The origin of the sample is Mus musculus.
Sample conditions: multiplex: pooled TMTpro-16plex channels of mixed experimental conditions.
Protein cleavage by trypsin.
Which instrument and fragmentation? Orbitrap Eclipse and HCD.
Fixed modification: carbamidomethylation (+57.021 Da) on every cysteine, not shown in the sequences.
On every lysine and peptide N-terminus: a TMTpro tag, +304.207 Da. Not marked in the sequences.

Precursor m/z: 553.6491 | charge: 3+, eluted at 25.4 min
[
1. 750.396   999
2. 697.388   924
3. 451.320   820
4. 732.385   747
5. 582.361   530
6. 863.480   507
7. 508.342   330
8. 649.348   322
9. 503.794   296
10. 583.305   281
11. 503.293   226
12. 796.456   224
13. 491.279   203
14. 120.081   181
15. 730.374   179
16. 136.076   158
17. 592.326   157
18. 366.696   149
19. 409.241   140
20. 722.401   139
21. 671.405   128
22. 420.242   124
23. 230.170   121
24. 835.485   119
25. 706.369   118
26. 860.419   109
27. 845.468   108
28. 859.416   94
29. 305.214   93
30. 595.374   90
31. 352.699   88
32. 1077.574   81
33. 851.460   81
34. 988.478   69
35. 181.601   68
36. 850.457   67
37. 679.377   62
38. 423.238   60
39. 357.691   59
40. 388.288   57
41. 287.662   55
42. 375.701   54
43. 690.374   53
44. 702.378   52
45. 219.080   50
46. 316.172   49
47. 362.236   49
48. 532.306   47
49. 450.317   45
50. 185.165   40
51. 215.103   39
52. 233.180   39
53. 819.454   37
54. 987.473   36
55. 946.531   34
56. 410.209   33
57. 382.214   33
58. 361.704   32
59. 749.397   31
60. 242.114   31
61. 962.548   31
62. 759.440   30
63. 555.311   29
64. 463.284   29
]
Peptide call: GETGTLVDMK
How sure: 99%
Molecular formula: C59[13C]14H125N13[15N]4O23S
Theoretical neutral mass: 1657.9206 Da
Mass error: +2.9 ppm
From protein: T-complex protein 1 subunit gamma (Cct3, P80318)
Position in protein: 482-491
Species: Mus musculus
Observed mass: 1657.925 Da
Stretches of unproven order: none
Assignments: 451.320 y1; 582.361 y2; 697.388 y3; 796.456 y4; 362.236 b1; 491.279 b2; 592.326 b3; 649.348 b4; 750.396 b5; 863.480 b6; 962.548 b7; 1077.574 b8; 679.377 y3-H2O; 732.385 b5-H2O; 845.468 b6-H2O; 463.284 a2; 722.401 a5; 835.485 a6; 215.103 int VD; 305.214 cleaved tag